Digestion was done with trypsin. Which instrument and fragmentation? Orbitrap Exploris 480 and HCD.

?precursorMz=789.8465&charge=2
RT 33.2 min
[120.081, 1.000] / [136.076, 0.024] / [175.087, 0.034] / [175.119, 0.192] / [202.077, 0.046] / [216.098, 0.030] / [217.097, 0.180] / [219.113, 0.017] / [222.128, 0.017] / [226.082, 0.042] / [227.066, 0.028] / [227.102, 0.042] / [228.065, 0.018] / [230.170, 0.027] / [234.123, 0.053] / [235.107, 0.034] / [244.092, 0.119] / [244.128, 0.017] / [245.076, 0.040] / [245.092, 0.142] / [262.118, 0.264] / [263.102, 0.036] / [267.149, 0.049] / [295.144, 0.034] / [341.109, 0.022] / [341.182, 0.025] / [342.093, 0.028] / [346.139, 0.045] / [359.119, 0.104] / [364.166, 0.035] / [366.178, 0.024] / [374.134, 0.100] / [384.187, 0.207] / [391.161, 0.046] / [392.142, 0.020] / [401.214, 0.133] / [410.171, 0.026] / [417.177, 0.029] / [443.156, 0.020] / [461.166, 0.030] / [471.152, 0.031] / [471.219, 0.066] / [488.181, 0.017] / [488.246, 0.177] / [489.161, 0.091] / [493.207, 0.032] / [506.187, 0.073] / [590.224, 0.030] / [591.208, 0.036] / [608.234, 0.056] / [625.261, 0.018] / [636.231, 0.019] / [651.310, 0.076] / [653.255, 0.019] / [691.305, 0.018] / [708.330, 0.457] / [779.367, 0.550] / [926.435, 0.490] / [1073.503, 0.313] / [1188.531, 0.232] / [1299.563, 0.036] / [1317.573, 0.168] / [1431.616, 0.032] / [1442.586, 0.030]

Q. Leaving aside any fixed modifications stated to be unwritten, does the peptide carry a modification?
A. None to report.

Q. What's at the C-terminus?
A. R, that is, arginine.

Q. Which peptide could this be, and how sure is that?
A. FNEDFFAGYSPER [0.99]

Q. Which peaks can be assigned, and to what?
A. 175.119 y1, 401.214 y3, 488.246 y4, 651.310 y5, 708.330 y6, 779.367 y7, 926.435 y8, 1073.503 y9, 1188.531 y10, 1317.573 y11, 1431.616 y12, 262.118 b2, 391.161 b3, 506.187 b4, 653.255 b5, 384.187 y3-NH3, 471.219 y4-NH3, 691.305 y6-NH3, 1299.563 y11-H2O, 245.092 b2-NH3, 374.134 b3-NH3, 488.181 b4-H2O, 489.161 b4-NH3, 636.231 b5-NH3, 234.123 a2, 625.261 a5, 216.098 NE-CO internal, 219.113 FA internal, 226.082 NE-H2O internal, 227.066 ED-H2O internal, 227.102 PE internal, 235.107 DF-CO internal, 244.092 NE internal, 245.076 ED internal, 263.102 DF internal, 267.149 FF-CO internal, 295.144 FF internal, 341.109 NED-H2O internal, 359.119 NED internal, 366.178 FFA internal, 392.142 EDF internal, 410.171 DFF internal, 120.081 imm. F, 136.076 imm. Y